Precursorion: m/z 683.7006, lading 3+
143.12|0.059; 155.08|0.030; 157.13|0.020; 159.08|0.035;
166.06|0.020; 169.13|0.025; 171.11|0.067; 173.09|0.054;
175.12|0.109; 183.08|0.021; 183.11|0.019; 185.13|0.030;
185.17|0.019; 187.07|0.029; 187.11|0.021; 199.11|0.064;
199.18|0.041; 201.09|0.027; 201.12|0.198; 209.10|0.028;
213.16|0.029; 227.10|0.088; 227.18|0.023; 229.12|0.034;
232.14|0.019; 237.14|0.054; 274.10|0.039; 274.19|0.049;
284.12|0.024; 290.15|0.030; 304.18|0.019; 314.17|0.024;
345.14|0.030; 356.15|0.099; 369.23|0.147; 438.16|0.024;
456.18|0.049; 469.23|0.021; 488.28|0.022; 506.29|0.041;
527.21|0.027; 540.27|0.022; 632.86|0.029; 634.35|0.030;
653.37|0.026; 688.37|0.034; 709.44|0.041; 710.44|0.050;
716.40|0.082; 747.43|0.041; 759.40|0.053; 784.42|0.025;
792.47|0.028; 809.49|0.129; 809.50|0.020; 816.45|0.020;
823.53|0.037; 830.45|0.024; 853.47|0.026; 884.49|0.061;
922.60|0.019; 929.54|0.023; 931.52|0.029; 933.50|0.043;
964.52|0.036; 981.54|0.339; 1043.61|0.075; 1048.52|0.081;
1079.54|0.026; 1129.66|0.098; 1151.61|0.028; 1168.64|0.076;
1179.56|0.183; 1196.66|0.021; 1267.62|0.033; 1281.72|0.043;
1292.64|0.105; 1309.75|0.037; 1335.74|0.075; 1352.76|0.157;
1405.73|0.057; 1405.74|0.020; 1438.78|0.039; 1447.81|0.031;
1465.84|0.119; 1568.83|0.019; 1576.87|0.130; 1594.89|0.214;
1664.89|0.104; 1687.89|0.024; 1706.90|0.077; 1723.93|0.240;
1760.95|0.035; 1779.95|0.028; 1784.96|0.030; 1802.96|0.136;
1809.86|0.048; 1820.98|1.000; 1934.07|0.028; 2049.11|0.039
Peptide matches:
* DLPEEIALPFDRPRPQR - firm
Modifications: none; Chemical formula: C91H145N27O27; Share of listed intensity explained: 49%; Bond coverage: 10 of 16; Species: Streptomyces rimosus
Fragment assignments: {"175.12": "y1 +R", "809.49": "y6", "1168.64": "y9 +PFD", "1281.72": "y10 +L", "1352.76": "y11 +A", "1465.84": "y12 +I", "1594.89": "y13 +E", "1723.93": "y14 +E", "1820.98": "y15 +P", "1934.07": "y16 +L", "229.12": "b2 +DL", "792.47": "y6-17", "1151.61": "y9-17", "1335.74": "y11-17", "1576.87": "y13-18", "1706.90": "y14-17", "853.47": "y14-18^2", "1802.96": "y15-18", "201.12": "a2", "157.13": "internal-IA-28", "185.13": "internal-IA", "199.11": "internal-PE-28", "227.10": "internal-PE", "314.17": "internal-EIA", "356.15": "internal-PEE", "469.23": "internal-LPEE", "540.27": "internal-PEEIA"}

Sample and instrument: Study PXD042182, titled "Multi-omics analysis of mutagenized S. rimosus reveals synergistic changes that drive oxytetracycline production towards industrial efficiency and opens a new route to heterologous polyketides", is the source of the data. This sample is of Streptomyces rimosus subsp. rimosus origin. The sample: material: cells. The protease here was trypsin. Measured on Q Exactive HF. Peaks come from MaxQuant's processed lists, in which most multiply charged fragments are given as 1+.